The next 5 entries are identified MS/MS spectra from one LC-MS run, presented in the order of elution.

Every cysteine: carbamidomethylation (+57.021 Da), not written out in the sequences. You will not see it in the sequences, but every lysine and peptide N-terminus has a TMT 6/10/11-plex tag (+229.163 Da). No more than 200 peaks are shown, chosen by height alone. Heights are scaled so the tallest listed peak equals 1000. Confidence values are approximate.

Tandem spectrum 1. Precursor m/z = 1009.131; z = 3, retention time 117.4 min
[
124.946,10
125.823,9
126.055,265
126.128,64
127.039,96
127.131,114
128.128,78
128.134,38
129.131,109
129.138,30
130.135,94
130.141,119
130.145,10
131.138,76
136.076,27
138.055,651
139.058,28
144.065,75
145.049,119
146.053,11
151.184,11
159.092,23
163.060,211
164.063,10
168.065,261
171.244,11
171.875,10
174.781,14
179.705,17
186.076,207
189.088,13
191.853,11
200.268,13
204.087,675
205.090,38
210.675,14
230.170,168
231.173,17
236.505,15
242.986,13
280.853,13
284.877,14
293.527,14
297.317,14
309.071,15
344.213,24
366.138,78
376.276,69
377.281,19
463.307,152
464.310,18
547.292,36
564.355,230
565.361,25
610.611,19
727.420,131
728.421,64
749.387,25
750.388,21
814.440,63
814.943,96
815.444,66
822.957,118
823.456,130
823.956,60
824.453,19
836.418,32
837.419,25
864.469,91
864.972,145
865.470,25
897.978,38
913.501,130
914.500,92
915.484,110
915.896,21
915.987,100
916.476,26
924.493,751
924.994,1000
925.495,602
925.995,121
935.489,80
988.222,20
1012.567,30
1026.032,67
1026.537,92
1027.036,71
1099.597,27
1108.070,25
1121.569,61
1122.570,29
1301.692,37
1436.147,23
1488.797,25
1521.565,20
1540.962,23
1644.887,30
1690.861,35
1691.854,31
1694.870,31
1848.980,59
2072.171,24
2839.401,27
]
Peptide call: N(+1378.48)TTSVWYTSK as its M+2 isotope
Posterior probability: 90%
PTMs: an N-glycan of composition HexNAc2Hex6 on N1
Protein: Tissue alpha-L-fucosidase (FUCA1, P04066)
Identified fragments:
924.994: Y1++ iso1
924.493: Y1++
204.087: ox HexNAc
138.055: ox HexNAc fragment
925.495: Y1++ iso2
168.065: ox HexNAc-2H2O
564.355: y3
186.076: ox HexNAc-H2O
230.170: cleaved tag
463.307: y2
727.420: y4
823.456: Y0++ iso1
913.501: y5
925.995: Y1++ iso3
130.141: tag reporter
822.957: Y0++
127.131: tag reporter
129.131: tag reporter
130.135: tag reporter
914.500: y5 iso1
1026.537: Y2++ iso1
128.128: tag reporter
366.138: ox HexHexNAc
131.138: tag reporter
144.065: ox HexNAc fragment
1027.036: Y2++ iso2
376.276: y1
1026.032: Y2++
728.421: y4 iso1
126.128: tag reporter
823.956: Y0++ iso2
128.134: tag reporter
205.090: ox HexNAc iso1
1301.692: y9
1012.567: y6
1644.887: Y0
129.138: tag reporter
139.058: ox HexNAc fragment iso1
136.076: imm Y
1099.597: y7
565.361: y3 iso1
344.213: b1
159.092: imm W
377.281: y1 iso1
824.453: Y0++ iso3
464.310: y2 iso1
231.173: cleaved tag iso1
189.088: int TS
130.145: tag reporter

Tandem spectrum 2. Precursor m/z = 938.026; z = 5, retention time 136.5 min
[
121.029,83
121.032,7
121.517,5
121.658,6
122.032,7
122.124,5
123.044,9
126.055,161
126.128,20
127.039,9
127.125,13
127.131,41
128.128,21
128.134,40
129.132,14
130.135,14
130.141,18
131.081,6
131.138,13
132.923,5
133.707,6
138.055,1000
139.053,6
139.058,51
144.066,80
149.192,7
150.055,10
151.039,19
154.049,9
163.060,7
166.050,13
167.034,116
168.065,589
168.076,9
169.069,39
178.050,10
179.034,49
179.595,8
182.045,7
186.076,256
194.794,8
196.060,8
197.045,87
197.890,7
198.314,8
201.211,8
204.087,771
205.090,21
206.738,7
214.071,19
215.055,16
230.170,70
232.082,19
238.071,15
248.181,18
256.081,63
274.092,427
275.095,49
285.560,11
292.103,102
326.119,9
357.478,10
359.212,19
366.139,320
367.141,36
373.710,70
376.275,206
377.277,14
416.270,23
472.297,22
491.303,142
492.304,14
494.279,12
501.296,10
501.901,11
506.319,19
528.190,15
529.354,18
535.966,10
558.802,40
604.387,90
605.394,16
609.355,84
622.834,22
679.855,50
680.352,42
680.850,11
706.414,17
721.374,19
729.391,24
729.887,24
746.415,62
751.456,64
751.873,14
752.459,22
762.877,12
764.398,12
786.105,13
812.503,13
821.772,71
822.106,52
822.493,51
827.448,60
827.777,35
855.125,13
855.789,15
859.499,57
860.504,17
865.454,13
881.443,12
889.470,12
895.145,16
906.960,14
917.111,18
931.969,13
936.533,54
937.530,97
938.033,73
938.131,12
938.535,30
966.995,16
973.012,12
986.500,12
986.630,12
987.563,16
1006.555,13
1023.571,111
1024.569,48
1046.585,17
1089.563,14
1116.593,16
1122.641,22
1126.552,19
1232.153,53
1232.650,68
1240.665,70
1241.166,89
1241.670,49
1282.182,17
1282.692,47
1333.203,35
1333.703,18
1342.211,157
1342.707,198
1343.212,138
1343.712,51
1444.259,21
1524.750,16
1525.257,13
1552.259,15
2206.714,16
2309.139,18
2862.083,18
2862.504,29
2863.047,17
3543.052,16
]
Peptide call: ELHHLQEQN(+2204.77)VSNAFLDK as its M+1 isotope
Posterior probability: 90%
PTMs: an N-glycan of composition HexNAc4Hex5NeuAc2 on N9
Protein: Ceruloplasmin (CP, P00450)
Identified fragments:
138.055: ox HexNAc fragment
204.087: ox HexNAc
168.065: ox HexNAc-2H2O
274.092: ox NeuAc-H2O
366.139: ox HexHexNAc
186.076: ox HexNAc-H2O
376.275: y1
1342.707: Y1++ iso1
1342.211: Y1++
491.303: y2
1343.212: Y1++ iso2
1023.571: y7
292.103: ox NeuAc
604.387: y3
1241.166: Y0++ iso1
609.355: b3
144.066: ox HexNAc fragment
1240.665: Y0++
230.170: cleaved tag
373.710: b4++
751.456: y4
746.415: b4
827.448: Y0+++
859.499: b5
1343.712: Y1++ iso3
822.493: y5
139.058: ox HexNAc fragment iso1
679.855: b9++
1241.670: Y0++ iso2
275.095: ox NeuAc-H2O iso1
1024.569: y7 iso1
680.352: b9++ iso1
127.131: tag reporter
558.802: b7++
128.134: tag reporter
169.069: ox HexNAc-2H2O iso1
367.141: ox HexHexNAc iso1
827.777: Y0+++ iso1
729.391: b10++
729.887: b10++ iso1
1122.641: y8
752.459: y4 iso1
472.297: b2
622.834: b8++
128.128: tag reporter
205.090: ox HexNAc iso1
126.128: tag reporter
359.212: b1
130.141: tag reporter
860.504: b5 iso1
895.145: Y1+++
1116.593: b7
605.394: y3 iso1
987.563: b6
528.190: ox Hex2HexNAc
130.135: tag reporter
377.277: y1 iso1
129.132: tag reporter
492.304: y2 iso1
131.138: tag reporter
127.125: tag reporter
865.454: b13++
494.279: b6++
764.398: b11-NH3++
680.850: b9++ iso2
501.296: int LHHL

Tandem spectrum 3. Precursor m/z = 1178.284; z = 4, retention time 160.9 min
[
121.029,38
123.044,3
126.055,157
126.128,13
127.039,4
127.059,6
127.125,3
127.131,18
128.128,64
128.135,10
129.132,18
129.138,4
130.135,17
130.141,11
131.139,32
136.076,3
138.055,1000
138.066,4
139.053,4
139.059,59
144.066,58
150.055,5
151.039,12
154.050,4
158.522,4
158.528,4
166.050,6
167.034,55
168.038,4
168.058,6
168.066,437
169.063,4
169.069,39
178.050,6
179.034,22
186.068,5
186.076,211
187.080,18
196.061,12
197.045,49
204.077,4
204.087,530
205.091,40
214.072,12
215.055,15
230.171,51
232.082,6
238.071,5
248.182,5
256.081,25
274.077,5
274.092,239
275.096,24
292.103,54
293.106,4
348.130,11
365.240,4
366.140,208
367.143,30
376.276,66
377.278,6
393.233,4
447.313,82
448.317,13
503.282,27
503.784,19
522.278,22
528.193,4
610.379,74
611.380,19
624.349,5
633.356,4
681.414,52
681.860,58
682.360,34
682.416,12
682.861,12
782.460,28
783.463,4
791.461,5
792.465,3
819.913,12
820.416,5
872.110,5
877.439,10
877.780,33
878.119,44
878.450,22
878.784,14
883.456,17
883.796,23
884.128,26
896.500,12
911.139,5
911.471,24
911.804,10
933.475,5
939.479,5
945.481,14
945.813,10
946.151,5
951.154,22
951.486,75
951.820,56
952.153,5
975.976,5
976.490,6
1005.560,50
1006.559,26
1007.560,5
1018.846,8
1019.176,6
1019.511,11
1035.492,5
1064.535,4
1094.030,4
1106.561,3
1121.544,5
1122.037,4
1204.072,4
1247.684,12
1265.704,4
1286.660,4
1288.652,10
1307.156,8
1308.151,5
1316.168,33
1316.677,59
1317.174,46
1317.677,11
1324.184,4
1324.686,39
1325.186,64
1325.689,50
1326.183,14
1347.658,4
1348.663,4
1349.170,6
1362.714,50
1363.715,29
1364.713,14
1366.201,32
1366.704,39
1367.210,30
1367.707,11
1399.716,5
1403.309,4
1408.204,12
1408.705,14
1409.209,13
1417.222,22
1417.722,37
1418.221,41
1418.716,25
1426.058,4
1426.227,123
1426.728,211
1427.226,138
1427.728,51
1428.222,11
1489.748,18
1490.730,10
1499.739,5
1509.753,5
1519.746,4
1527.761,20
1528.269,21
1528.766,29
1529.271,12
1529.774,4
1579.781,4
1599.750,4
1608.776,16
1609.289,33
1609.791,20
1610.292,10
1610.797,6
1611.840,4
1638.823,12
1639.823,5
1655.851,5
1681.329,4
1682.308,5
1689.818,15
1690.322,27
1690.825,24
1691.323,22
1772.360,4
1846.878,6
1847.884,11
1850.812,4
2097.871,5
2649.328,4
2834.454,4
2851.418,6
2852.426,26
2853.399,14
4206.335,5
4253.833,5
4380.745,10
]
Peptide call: YELRVDLEDFENNTAYAK carrying about 2061 Da of N-glycan of unsettled composition, taking the precursor as the M+1 isotope peak
Posterior probability: 90%
Identified fragments:
138.055: ox HexNAc fragment
204.087: ox HexNAc
168.066: ox HexNAc-2H2O
1426.728: Y1++ iso1
186.076: ox HexNAc-H2O
366.140: ox HexHexNAc
1427.226: Y1++ iso2
1426.227: Y1++
447.313: y2
610.379: y3
376.276: y1
1325.186: Y0++ iso1
128.128: tag reporter
139.059: ox HexNAc fragment iso1
144.066: ox HexNAc fragment
681.860: b9++
681.414: y4
1427.728: Y1++ iso3
230.171: cleaved tag
1005.560: b6
1325.689: Y0++ iso2
1362.714: b9
205.091: ox HexNAc iso1
169.069: ox HexNAc-2H2O iso1
1324.686: Y0++
682.360: b9++ iso1
1609.289: Y3++ iso1
131.139: tag reporter
367.143: ox HexHexNAc iso1
1363.715: b9 iso1
1528.766: Y2++ iso2
782.460: y5
503.282: b6++
1690.322: Y4++ iso1
1006.559: b6 iso1
884.128: Y0+++ iso2
1690.825: Y4++ iso2
883.796: Y0+++ iso1
1691.323: Y4++ iso3
951.154: Y1+++
522.278: b2
1528.269: Y2++ iso1
1527.761: Y2++
1609.791: Y3++ iso2
611.380: y3 iso1
503.784: b6++ iso1
129.132: tag reporter
127.131: tag reporter
187.080: ox HexNAc-H2O iso1
130.135: tag reporter
883.456: Y0+++
1608.776: Y3++
1689.818: Y4++
1326.183: Y0++ iso3
1364.713: b9 iso2
448.317: y2 iso1
126.128: tag reporter
682.861: b9++ iso2
1529.271: Y2++ iso3
1638.823: b11
682.416: y4 iso1
896.500: y6
1247.684: b8
819.913: b11++
130.141: tag reporter
1610.292: Y3++ iso3
128.135: tag reporter
377.278: y1 iso1
820.416: b11++ iso1
1639.823: b11 iso1
1007.560: b6 iso2
129.138: tag reporter
783.463: y5 iso1
127.125: tag reporter

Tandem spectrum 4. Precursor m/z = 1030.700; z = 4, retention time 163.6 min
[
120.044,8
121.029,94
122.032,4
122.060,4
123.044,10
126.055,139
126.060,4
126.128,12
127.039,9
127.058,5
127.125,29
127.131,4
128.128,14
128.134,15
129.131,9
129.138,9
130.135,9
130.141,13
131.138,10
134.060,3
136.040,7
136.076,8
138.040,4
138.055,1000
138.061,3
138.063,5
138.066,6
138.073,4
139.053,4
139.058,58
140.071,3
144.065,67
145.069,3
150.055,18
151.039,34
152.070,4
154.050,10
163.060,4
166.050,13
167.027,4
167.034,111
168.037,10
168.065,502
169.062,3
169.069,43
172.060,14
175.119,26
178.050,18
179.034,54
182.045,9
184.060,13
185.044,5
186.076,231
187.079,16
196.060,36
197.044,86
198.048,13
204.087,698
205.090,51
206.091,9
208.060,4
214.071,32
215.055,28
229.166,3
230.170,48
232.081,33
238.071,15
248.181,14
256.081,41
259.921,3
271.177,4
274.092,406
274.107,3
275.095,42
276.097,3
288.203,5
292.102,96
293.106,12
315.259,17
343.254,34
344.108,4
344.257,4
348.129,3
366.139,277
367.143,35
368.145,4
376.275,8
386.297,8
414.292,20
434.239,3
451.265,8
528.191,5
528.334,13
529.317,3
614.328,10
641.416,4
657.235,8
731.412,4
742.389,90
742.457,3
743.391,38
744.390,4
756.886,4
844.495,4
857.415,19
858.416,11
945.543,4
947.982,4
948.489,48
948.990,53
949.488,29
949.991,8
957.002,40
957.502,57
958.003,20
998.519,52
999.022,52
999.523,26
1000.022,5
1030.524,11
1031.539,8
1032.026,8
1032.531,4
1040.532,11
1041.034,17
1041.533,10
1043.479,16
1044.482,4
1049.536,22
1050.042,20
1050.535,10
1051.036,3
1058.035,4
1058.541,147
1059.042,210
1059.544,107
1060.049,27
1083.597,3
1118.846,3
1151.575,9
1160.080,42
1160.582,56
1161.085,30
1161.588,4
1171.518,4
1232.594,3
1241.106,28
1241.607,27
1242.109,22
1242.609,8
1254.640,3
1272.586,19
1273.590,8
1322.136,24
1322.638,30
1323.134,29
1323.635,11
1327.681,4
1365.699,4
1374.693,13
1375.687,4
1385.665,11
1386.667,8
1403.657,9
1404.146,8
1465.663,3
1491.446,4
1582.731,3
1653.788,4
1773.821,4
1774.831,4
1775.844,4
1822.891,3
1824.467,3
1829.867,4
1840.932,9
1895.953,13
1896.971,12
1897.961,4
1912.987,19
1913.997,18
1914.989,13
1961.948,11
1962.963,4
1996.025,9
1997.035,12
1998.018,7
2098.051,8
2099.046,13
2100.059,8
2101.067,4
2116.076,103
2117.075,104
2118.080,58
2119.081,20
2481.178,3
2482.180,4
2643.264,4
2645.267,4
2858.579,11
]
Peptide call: LAN(+2204.77)LTQGEDQYYLR as its M+2 isotope
Posterior probability: 90%
PTMs: an N-glycan of composition HexNAc4Hex5NeuAc2 on N3
Protein: Clusterin (CLU, P10909)
Identified fragments:
138.055: ox HexNAc fragment
204.087: ox HexNAc
168.065: ox HexNAc-2H2O
274.092: ox NeuAc-H2O
366.139: ox HexHexNAc
186.076: ox HexNAc-H2O
1059.042: Y1++ iso1
1058.541: Y1++
1059.544: Y1++ iso2
2117.075: Y1 iso1
2116.076: Y1
292.102: ox NeuAc
742.389: y5
144.065: ox HexNAc fragment
2118.080: Y1 iso2
957.502: Y0++ iso1
1160.582: Y2++ iso1
205.090: ox HexNAc iso1
230.170: cleaved tag
169.069: ox HexNAc-2H2O iso1
275.095: ox NeuAc-H2O iso1
1160.080: Y2++
957.002: Y0++
743.391: y5 iso1
367.143: ox HexHexNAc iso1
343.254: b1
1322.638: Y4++ iso1
1161.085: Y2++ iso2
127.125: tag reporter
1323.134: Y4++ iso2
1241.106: Y3++
1060.049: Y1++ iso3
1241.607: Y3++ iso1
175.119: y1
1322.136: Y4++
1242.109: Y3++ iso2
958.003: Y0++ iso2
414.292: b2
2119.081: Y1 iso3
1272.586: y10
1912.987: Y0
857.415: y6
1913.997: Y0 iso1
315.259: a1
187.079: ox HexNAc-H2O iso1
1043.479: y8
128.134: tag reporter
128.128: tag reporter
528.334: b3
1914.989: Y0 iso2
130.141: tag reporter
293.106: ox NeuAc iso1
126.128: tag reporter
1323.635: Y4++ iso3
858.416: y6 iso1
1385.665: y11
614.328: y4
131.138: tag reporter
206.091: ox HexNAc iso2
129.138: tag reporter
129.131: tag reporter
130.135: tag reporter
1273.590: y10 iso1
1242.609: Y3++ iso3
1386.667: y11 iso1
744.390: y5 iso2
127.131: tag reporter
368.145: ox HexHexNAc iso2
1161.588: Y2++ iso3
1044.482: y8 iso1
344.257: b1 iso1
145.069: ox HexNAc fragment iso1
276.097: ox NeuAc-H2O iso2

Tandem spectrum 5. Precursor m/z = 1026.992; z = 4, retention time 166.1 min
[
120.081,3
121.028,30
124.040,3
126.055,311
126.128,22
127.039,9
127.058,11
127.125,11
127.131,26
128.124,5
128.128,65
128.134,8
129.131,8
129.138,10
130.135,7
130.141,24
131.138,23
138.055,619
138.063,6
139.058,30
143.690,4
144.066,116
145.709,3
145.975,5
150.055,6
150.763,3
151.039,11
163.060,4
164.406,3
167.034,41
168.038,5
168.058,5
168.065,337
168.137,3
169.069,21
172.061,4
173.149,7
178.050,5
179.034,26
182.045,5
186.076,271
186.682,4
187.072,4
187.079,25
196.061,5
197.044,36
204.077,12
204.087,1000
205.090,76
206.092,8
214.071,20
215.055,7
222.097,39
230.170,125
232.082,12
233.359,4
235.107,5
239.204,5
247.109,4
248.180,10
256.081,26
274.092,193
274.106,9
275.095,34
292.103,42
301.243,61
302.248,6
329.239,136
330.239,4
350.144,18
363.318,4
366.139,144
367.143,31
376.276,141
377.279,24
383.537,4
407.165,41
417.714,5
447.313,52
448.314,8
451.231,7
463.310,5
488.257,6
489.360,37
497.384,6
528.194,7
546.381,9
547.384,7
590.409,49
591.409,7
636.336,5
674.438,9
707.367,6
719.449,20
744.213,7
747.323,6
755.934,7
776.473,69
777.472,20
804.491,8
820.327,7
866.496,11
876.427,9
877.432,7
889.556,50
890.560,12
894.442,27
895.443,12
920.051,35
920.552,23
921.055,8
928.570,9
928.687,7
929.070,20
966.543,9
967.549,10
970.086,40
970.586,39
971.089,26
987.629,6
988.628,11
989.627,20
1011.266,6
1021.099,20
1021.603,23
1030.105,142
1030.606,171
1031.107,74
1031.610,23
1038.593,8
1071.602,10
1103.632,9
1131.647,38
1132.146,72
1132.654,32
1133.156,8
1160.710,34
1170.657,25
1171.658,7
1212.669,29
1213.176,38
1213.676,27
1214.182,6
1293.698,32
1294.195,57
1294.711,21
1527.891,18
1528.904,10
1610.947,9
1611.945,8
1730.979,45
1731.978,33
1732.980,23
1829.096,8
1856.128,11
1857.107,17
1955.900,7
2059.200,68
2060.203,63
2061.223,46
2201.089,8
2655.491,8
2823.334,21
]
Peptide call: VPGNVTAVLGETLK carrying about 2247 Da of N-glycan of unsettled composition, taking the precursor as the M+2 isotope peak
Posterior probability: 90%
Identified fragments:
204.087: ox HexNAc
138.055: ox HexNAc fragment
168.065: ox HexNAc-2H2O
186.076: ox HexNAc-H2O
274.092: ox NeuAc-H2O
1030.606: Y1++ iso1
366.139: ox HexHexNAc
1030.105: Y1++
376.276: y1
329.239: b1
230.170: cleaved tag
144.066: ox HexNAc fragment
205.090: ox HexNAc iso1
1031.107: Y1++ iso2
1132.146: Y2++ iso1
776.473: y5
2059.200: Y1
128.128: tag reporter
2060.203: Y1 iso1
301.243: a1
1294.195: Y4++ iso1
889.556: y6
590.409: y3
2061.223: Y1 iso2
292.103: ox NeuAc
1213.176: Y3++ iso1
1131.647: Y2++
489.360: y2
1160.710: y9
275.095: ox NeuAc-H2O iso1
1293.698: Y4++
1132.654: Y2++ iso2
367.143: ox HexHexNAc iso1
139.058: ox HexNAc fragment iso1
1212.669: Y3++
1213.676: Y3++ iso2
127.131: tag reporter
187.079: ox HexNAc-H2O iso1
130.141: tag reporter
377.279: y1 iso1
131.138: tag reporter
1031.610: Y1++ iso3
126.128: tag reporter
169.069: ox HexNAc-2H2O iso1
719.449: y4
777.472: y5 iso1
1527.891: y13
890.560: y6 iso1
988.628: y7
127.125: tag reporter
1856.128: Y0
129.138: tag reporter
1528.904: y13 iso1
206.092: ox HexNAc iso2
1133.156: Y2++ iso3
128.134: tag reporter
129.131: tag reporter
130.135: tag reporter
591.409: y3 iso1
1214.182: Y3++ iso3
302.248: a1 iso1
128.124: tag reporter
187.072: int GE
330.239: b1 iso1

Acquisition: The material is from Homo sapiens. Experimental condition: material: lung tissue; clinical group: never-smoker lung adenocarcinoma without EGFR or ALK alteration; extract: tryptic peptides, high-pH reversed-phase fraction, global proteome; fraction: 2. Digested with trypsin. Fragment spectra were generated by HCD and measured on Q Exactive.